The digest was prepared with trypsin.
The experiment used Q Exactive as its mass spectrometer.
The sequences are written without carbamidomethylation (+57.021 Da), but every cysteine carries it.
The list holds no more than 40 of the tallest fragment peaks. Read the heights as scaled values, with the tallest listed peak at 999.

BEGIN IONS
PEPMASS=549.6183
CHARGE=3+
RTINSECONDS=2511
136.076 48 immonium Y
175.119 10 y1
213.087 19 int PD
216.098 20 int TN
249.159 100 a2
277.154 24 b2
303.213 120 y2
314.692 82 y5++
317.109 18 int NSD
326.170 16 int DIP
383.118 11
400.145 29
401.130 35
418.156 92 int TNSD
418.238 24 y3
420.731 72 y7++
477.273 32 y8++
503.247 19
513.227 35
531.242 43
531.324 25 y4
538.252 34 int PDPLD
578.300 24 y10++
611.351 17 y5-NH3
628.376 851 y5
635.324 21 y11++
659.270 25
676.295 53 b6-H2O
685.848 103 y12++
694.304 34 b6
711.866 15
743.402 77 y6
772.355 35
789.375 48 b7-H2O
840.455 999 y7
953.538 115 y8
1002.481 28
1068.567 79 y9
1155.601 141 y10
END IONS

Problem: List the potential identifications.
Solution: YLTNSDIPDPLDKR [almost certain]

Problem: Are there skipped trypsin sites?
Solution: Missed cleavage count: 1; located after K13.

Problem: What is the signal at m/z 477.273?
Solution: That's y8++ at m/z 477.273, in other words the last 8 residues (IPDPLDKR), charge 2+.